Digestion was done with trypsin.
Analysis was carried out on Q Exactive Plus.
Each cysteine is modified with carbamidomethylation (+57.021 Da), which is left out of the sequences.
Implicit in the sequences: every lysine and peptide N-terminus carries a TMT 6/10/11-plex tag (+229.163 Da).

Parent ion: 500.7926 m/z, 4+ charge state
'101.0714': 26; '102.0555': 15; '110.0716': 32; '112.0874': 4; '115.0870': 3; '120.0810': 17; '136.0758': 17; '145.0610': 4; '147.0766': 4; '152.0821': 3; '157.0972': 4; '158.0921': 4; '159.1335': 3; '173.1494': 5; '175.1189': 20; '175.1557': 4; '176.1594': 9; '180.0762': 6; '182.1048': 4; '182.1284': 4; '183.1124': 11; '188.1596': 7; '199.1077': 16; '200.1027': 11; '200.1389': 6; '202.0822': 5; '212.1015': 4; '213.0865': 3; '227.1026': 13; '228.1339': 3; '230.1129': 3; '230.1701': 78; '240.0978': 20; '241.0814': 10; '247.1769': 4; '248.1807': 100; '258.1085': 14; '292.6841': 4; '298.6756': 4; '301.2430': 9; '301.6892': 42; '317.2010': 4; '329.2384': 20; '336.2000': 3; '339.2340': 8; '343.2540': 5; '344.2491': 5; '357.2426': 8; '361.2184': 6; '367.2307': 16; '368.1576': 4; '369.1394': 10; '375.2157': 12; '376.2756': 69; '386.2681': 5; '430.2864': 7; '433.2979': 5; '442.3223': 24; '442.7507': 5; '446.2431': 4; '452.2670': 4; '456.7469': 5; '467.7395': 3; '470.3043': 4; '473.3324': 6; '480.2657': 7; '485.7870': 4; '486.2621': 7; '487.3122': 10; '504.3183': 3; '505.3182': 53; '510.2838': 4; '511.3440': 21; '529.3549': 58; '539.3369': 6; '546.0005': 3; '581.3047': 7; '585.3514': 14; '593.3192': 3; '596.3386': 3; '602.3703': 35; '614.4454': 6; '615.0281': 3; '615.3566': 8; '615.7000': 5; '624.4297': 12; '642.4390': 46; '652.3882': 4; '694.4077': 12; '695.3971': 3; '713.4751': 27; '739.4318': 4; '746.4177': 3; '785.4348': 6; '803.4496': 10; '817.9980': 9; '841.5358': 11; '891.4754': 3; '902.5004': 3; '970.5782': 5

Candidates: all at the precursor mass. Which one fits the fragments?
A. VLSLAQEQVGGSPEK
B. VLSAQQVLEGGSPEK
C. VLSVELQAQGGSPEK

A, namely VLSLAQEQVGGSPEK.

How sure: 0.99
Annotated peaks: 230.1701 -> tag ion | 376.2756 -> y1 | 529.3549 -> b3 | 505.3182 -> y2 | 642.4390 -> b4 | 301.6892 -> y3++ | 602.3703 -> y3 | 713.4751 -> b5 | 101.0714 -> imm(Q) | 442.3223 -> b2 | 511.3440 -> b3-H2O | 240.0978 -> internal-QE-H2O | 329.2384 -> b1 | 199.1077 -> internal-PE-CO | 102.0555 -> imm(E) | 258.1085 -> internal-QE | 227.1026 -> internal-PE | 624.4297 -> b4-H2O | 841.5358 -> b6 | 200.1027 -> internal-AQ | 487.3122 -> y2-H2O | 803.4496 -> y6 | 301.2430 -> a1 | 614.4454 -> a4 | 200.1389 -> internal-QV-CO | 785.4348 -> y6-H2O | 970.5782 -> b7 | 202.0822 -> internal-GGS | 442.7507 -> y7-H2O++ | 157.0972 -> internal-VG | 292.6841 -> y3-H2O++ | 145.0610 -> internal-GS | 228.1339 -> internal-QV | 230.1129 -> internal-QE-CO | 336.2000 -> y4-H2O++ | 746.4177 -> y5